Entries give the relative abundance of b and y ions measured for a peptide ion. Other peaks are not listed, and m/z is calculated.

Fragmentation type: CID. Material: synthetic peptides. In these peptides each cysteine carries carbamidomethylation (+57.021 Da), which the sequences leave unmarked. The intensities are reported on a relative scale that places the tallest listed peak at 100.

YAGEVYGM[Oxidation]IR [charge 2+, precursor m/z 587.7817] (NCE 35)
655.323|100% [y5+]  754.392|53% [y6+]  492.260|52% [y4+]  940.456|44% [y8+]  520.240|34% [b5+]  421.172|21% [b4+]  683.304|19% [b6+]  235.108|14% [b2+]
470.731|6% [y8++]  288.203|5% [y2+]  883.434|5% [y7+]  1000.444|5% [b9+]  292.129|4% [b3+]  887.360|4% [b8+]  1011.493|4% [y9+]  435.238|3% [y3+]
506.250|3% [y9++]  377.699|2% [y6++]  740.325|2% [b7+]  175.119|1% [y1+]

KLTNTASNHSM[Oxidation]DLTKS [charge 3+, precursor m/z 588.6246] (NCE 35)
765.865|100% [b14++]  818.386|84% [y15++]  761.844|63% [y14++]  658.799|41% [b12++]  715.341|40% [b13++]  830.437|23% [b8+]  716.394|18% [b7+]  797.371|17% [y7+]
711.320|16% [y13++]  448.277|15% [y4+]  558.325|11% [b5+]  527.767|10% [b10++]  563.304|10% [y5+]  710.339|10% [y6+]  829.912|10% [b15++]  484.251|9% [b9++]
654.298|8% [y12++]  234.145|7% [y2+]  524.740|7% [y9++]  467.719|6% [y8++]  242.186|5% [b2+]  601.285|5% [b11++]  967.496|5% [b9+]  335.193|3% [y3+]
603.775|3% [y11++]  629.362|3% [b6+]  934.430|3% [y8+]  343.234|2% [b3+]  457.277|2% [b4+]  1135.505|2% [y10+]  399.189|1% [y7++]  415.722|1% [b8++]
1048.473|1% [y9+]

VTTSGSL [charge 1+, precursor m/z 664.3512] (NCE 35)
464.235|100% [y5+]  533.257|67% [b6+]  446.225|64% [b5+]  565.283|58% [y6+]  363.187|26% [y4+]  389.203|19% [b4+]  276.155|7% [y3+]  201.123|6% [b2+]
302.171|3% [b3+]

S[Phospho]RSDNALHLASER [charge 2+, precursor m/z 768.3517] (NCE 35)
711.246|100% [b6+]  1010.538|57% [y9+]  684.853|50% [y12++]  712.374|25% [y6+]  526.166|18% [b4+]  462.231|14% [y4+]  575.315|14% [y5+]  1212.597|11% [y11+]
824.330|10% [b7+]  1074.473|9% [b9+]  896.495|8% [y8+]  640.209|7% [b5+]  391.194|6% [y3+]  825.458|5% [y7+]  1145.510|5% [b10+]  1361.585|5% [b12+]
681.296|4% [b12++]  961.389|4% [b8+]  324.107|3% [b2+]  1125.565|3% [y10+]  356.690|2% [y6++]  411.139|2% [b3+]  481.198|2% [b8++]  616.775|2% [b11++]
606.802|1% [y11++]

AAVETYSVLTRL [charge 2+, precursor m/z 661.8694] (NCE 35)
596.322|100% [b11++]  502.335|15% [y4+]  688.435|15% [y6+]  389.251|13% [y3+]  635.304|10% [b6+]  934.488|10% [b9+]  288.203|8% [y2+]  821.404|8% [b8+]
851.499|8% [y7+]  952.546|8% [y8+]  1035.536|8% [b10+]  590.832|5% [y10++]  601.403|5% [y5+]  1081.589|5% [y9+]  371.193|3% [b4+]  472.240|3% [b5+]
722.336|3% [b7+]  1191.637|3% [b11+]

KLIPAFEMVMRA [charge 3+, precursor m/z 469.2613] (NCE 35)
377.197|100% [y3+]  658.865|94% [b11++]  476.265|79% [y4+]  355.270|75% [b3+]  515.294|62% [b9++]  607.305|57% [y5+]  799.471|47% [b7+]  400.239|33% [b7++]
304.156|32% [y5++]  526.257|31% [y9++]  523.360|26% [b5+]  670.429|24% [b6+]  580.814|21% [b10++]  246.156|15% [y2+]  368.678|14% [y6++]  930.512|14% [b8+]
452.323|12% [b4+]  335.718|10% [b6++]  442.212|10% [y7++]  736.348|10% [y6+]  238.636|8% [y4++]  477.730|4% [y8++]  582.799|3% [y10++]  242.186|1% [b2+]

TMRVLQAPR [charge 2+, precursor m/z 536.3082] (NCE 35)
683.420|100% [y6+]  800.445|91% [b7+]  584.352|74% [y5+]  471.267|52% [y4+]  729.408|48% [b6+]  389.197|39% [b3+]  897.497|30% [b8+]  272.172|26% [y2+]
343.209|26% [y3+]  420.264|22% [y7++]  485.784|22% [y8++]  175.119|17% [y1+]  233.095|13% [b2+]  400.726|13% [b7++]  488.265|13% [b4+]  601.349|13% [b5+]
449.252|4% [b8++]

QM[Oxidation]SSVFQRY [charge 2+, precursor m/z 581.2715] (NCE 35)
613.309|100% [y4+]  466.241|33% [y3+]  338.182|30% [y2+]  886.442|23% [y7+]  712.378|13% [y5+]  490.735|10% [b8++]  549.234|10% [b5+]  799.410|10% [y6+]

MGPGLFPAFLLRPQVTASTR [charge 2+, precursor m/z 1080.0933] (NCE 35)
859.463|100% [y8+]  1300.724|45% [b12+]  778.949|36% [y14++]  852.483|20% [y15++]  986.062|17% [y18++]  1985.068|14% [b19+]  1014.573|12% [y19++]  1031.538|12% [b10+]
1556.891|12% [y14+]  603.296|11% [b6+]  771.386|9% [b8+]  456.228|8% [b5+]  937.536|8% [y17++]  1525.835|8% [b14+]  1624.903|8% [b15+]  535.283|6% [y5+]
909.025|6% [y16++]  1015.564|6% [y9+]  363.199|5% [y3+]  700.349|5% [b7+]  918.454|5% [b9+]  942.514|5% [b18++]  1144.622|5% [b11+]  1241.732|5% [y11+]
1725.951|5% [b16+]  1796.988|5% [b17+]  1884.020|5% [b18+]  434.236|3% [y4+]  621.370|3% [y11++]  634.352|3% [y6+]  694.904|3% [y12++]  762.410|3% [y7+]
1128.648|3% [y10+]  1388.801|3% [y12+]  343.143|2% [b4+]  730.423|2% [y13++]  812.955|2% [b15++]  993.037|2% [b19++]  1397.776|2% [b13+]

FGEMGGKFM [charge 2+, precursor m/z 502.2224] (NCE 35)
539.265|100% [y5+]  670.305|61% [y6+]  334.140|50% [b3+]  465.180|37% [b4+]  205.097|25% [b2+]  854.387|24% [b8+]  707.318|23% [b7+]  297.127|22% [y2+]
482.243|21% [y4+]  799.348|16% [y7+]  856.369|14% [y8+]  335.656|7% [y6++]  425.222|7% [y3+]  427.697|7% [b8++]  522.202|7% [b5+]  150.058|6% [y1+]
428.688|6% [y8++]  400.177|5% [y7++]  579.223|4% [b6+]  270.136|1% [y5++]

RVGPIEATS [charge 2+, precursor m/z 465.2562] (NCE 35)
412.735|100% [b8++]  723.415|23% [b7+]  362.211|12% [b7++]  824.462|11% [b8+]  652.378|9% [b6+]  207.098|7% [y2+]  523.335|7% [b5+]  407.177|4% [y4+]
278.135|2% [y3+]

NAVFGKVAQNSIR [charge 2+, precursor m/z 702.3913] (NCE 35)
617.341|100% [b6+]  787.446|45% [b8+]  688.374|43% [y6+]  645.370|24% [y12++]  489.246|20% [b5+]  716.409|13% [b7+]  375.235|10% [y3+]  915.537|9% [y8+]
1029.548|9% [b10+]  515.277|5% [b10++]  1229.664|5% [b12+]  560.317|4% [y10++]  609.851|4% [y11++]  288.203|3% [y2+]  1116.580|2% [b11+]  486.783|1% [y9++]

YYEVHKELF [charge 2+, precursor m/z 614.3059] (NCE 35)
531.766|100% [b8++]  673.367|31% [y5+]  901.478|22% [y7+]  327.134|21% [b2+]  536.308|20% [y4+]  772.435|20% [y6+]  456.177|18% [b3+]  532.774|15% [y8++]
475.224|12% [b7++]  451.243|11% [y7++]  949.441|11% [b7+]  555.245|10% [b4+]  692.304|9% [b5+]  279.170|6% [y2+]  820.399|6% [b6+]  1062.526|6% [b8+]
1064.541|2% [y8+]  410.703|1% [b6++]

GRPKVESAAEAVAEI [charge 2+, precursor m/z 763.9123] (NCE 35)
698.365|100% [b14++]  598.325|55% [b12++]  633.844|55% [b13++]  548.791|23% [b11++]  1025.537|23% [b10+]  754.421|18% [b7+]  1195.643|18% [b12+]  1096.575|17% [b11+]
896.495|14% [b9+]  1266.680|13% [b13+]  667.389|12% [b6+]  825.458|11% [b8+]  538.346|7% [b5+]  513.272|6% [b10++]  631.330|5% [y6+]  1313.695|4% [y13+]
431.250|3% [y4+]  439.278|3% [b4+]  448.751|3% [b9++]  502.287|3% [y5+]  332.182|2% [y3+]  657.351|2% [y13++]  702.367|2% [y7+]  735.402|2% [y14++]
860.436|2% [y9+]  261.145|1% [y2+]  413.233|1% [b8++]  989.479|1% [y10+]